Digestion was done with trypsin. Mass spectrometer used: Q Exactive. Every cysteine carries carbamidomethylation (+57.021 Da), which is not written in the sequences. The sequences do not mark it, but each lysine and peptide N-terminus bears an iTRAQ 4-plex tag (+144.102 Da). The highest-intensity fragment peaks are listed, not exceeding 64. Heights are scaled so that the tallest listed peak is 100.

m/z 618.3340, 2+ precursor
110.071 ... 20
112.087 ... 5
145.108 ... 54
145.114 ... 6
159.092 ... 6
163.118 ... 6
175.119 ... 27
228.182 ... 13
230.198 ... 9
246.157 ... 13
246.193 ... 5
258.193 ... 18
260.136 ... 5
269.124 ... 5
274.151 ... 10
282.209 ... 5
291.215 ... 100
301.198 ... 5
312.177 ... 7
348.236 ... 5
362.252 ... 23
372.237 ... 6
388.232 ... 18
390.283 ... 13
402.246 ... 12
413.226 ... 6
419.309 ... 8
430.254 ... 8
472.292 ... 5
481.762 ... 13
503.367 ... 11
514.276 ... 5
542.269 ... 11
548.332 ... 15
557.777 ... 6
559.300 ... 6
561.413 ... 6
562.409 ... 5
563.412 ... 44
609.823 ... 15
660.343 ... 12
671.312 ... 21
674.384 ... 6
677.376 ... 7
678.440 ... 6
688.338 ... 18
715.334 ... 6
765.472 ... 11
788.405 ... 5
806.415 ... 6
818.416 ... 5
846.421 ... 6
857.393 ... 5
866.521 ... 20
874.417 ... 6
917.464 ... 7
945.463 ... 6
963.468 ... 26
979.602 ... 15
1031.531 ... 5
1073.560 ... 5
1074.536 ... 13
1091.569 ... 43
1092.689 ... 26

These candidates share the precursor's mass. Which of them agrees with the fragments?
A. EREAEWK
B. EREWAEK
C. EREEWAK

C
Series b and y, matched ions: 8 for A, 8 for B and 12 for C.

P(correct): 99%
Fragment matches: 112.087 [R-NH3 immonium], 145.108 [intact tag], 159.092 [W immonium], 246.157 [a1+], 274.151 [b1+], 291.215 [y1+], 362.252 [y2+], 413.226 [b2-NH3+], 430.254 [b2+], 481.762 [y6++], 542.269 [b3-NH3+], 548.332 [y3+], 559.300 [b3+], 609.823 [precursor-NH3++], 660.343 [y4-NH3+], 671.312 [b4-NH3+], 677.376 [y4+], 688.338 [b4+], 788.405 [y5-H2O+], 806.415 [y5+], 846.421 [a5+], 857.393 [b5-NH3+], 874.417 [b5+], 917.464 [a6+], 945.463 [b6+]